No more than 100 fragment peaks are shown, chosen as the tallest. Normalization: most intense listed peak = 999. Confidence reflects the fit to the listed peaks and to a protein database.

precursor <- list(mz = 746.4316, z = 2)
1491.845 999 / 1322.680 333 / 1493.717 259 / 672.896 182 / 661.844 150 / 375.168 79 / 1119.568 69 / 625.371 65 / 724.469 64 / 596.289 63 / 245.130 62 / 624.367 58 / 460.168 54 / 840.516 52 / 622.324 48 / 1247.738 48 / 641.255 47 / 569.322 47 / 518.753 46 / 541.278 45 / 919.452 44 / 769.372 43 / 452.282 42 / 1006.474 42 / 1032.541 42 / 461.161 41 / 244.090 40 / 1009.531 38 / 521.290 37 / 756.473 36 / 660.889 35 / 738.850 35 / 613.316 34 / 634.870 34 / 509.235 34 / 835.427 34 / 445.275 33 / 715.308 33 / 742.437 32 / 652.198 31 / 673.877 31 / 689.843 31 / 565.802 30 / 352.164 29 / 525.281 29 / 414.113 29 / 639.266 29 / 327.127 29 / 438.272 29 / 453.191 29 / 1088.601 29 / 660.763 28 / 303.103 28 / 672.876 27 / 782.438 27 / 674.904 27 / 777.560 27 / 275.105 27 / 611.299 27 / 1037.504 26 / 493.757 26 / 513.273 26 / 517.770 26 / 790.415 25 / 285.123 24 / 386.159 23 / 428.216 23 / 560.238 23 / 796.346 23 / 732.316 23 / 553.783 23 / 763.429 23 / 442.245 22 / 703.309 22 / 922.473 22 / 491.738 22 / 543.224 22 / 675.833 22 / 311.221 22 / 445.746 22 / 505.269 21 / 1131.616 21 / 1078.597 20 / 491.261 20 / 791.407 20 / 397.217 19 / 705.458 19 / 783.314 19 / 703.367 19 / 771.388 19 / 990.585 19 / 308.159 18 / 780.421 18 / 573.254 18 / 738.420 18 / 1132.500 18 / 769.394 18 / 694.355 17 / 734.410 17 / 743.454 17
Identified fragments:
245.130  b2
541.278  b5
624.367  y12++
639.266  b6-NH3
672.896  y13++
769.394  b7
919.452  b9-H2O
1247.738  y12
Shortlist:
  FPPQADIPAPVLVK: fairly confident
Modified residues: none
Molecular formula: C72H114N16O18
Monoisotopic mass: 1490.8497 Da
Mass error: -0.7 ppm
Explained intensity: 10%
Residues the ladder does not order: P3-A5, D6-I7, P8-K14

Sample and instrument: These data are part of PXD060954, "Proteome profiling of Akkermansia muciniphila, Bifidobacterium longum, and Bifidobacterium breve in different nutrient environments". The material is from Akkermansia muciniphila ATCC BAA-835. Recorded for this sample: strain: ATCC BAA-835; treatment: monoculture; medium: BHI base medium; material: cell pellet; time: 24 h. Digestion protease: trypsin. MS used: timsTOF Pro.